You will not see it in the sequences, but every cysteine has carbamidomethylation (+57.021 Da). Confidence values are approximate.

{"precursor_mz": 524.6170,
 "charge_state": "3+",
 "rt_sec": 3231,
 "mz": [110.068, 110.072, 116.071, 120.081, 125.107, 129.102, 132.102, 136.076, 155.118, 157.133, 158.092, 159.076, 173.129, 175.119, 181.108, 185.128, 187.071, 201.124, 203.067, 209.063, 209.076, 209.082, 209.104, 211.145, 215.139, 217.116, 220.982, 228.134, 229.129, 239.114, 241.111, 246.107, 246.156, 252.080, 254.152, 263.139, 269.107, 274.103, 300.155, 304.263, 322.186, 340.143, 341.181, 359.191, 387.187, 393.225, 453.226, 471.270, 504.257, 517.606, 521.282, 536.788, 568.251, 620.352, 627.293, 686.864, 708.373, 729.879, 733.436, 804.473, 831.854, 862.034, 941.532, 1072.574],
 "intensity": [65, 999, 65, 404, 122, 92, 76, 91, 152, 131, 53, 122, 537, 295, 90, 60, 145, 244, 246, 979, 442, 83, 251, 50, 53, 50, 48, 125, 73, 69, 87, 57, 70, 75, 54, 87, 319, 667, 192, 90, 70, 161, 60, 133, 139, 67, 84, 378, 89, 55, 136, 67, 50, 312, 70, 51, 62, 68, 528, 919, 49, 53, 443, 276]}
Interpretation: LSDAIMHAIVQFAR
Confidence: 0.99
Alternative assignments: none found
Chemical formula: C70H114N20O19S
Calculated monoisotopic mass: 1570.8290 Da
Precursor mass error: +0.1 ppm
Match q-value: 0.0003
Neutral mass: 1570.829 Da
Ions assigned:
m/z 110.072: imm H
m/z 120.081: imm F
m/z 157.133: AI-CO internal
m/z 158.092: y1-NH3
m/z 159.076: DA-CO internal
m/z 173.129: a2
m/z 175.119: y1
m/z 181.108: HA-CO internal
m/z 185.128: AI internal
m/z 187.071: DA internal
m/z 201.124: b2
m/z 203.067: SD internal
m/z 209.104: HA internal
m/z 228.134: VQ internal
m/z 229.129: y2-NH3
m/z 241.111: MH-CO internal
m/z 246.156: y2
m/z 269.107: MH internal
m/z 274.103: SDA internal
m/z 300.155: DAI internal
m/z 322.186: HAI internal
m/z 340.143: MHA internal
m/z 359.191: a4
m/z 387.187: b4
m/z 393.225: y3
m/z 453.226: AIMH internal
m/z 471.270: y8²⁺
m/z 504.257: y4-NH3
m/z 521.282: y4
m/z 536.788: y9²⁺
m/z 620.352: y5
m/z 729.879: y13²⁺
m/z 733.436: y6
m/z 804.473: y7
m/z 941.532: y8
m/z 1072.574: y9

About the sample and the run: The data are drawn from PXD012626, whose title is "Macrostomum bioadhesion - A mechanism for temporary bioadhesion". Sample organism: Macrostomum lignano. Sample details: strain: DV1. The peptides come from proteins digested with trypsin. MS instrument: Q Exactive | fragmentation: HCD.